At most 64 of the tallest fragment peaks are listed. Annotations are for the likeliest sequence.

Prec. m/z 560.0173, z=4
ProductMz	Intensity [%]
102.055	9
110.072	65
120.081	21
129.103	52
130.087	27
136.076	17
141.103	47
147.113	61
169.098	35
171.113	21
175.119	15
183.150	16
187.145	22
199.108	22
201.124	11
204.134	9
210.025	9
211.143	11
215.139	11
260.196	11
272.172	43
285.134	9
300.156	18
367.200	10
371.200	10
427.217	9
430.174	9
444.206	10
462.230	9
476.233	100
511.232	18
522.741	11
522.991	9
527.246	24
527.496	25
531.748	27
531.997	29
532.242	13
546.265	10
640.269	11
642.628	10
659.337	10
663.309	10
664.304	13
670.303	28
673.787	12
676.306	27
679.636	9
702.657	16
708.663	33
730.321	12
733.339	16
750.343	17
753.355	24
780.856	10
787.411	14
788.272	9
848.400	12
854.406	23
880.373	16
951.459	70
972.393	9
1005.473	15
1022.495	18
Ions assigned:
immonium E 102.055
immonium H 110.072
y1-H2O 129.103
y1-NH3 130.087
immonium Y 136.076
y1 147.113
a2 183.150
b2 211.143
y3 371.200
internal PTLD 427.217
y7++ 444.206
y18++++ 531.748
y18++++ 13C 531.997
y16+++ 642.628
y5 663.309
y11++ 673.787
y17+++ 676.306
y18+++ 708.663
y12++ 730.321
y6 750.343
y13++ 780.856
Candidate: LPTLDHTLNETDHSYESHK - secure, 99%
Backbone bonds with an ion: 11 of 18; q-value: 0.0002; Taxon: Homo sapiens; Residues the ladder does not order: L4-H6, N9-D12, Y15-E16, S17-H18

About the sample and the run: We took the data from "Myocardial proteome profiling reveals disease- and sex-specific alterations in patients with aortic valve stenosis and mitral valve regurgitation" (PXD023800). Sample: Homo sapiens. Sample conditions: run type: pooled QC; method: Q Exactive HF-X, label-free data-dependent acquisition, unfractionated. For digestion, trypsin was used. Precursor fragmentation: HCD.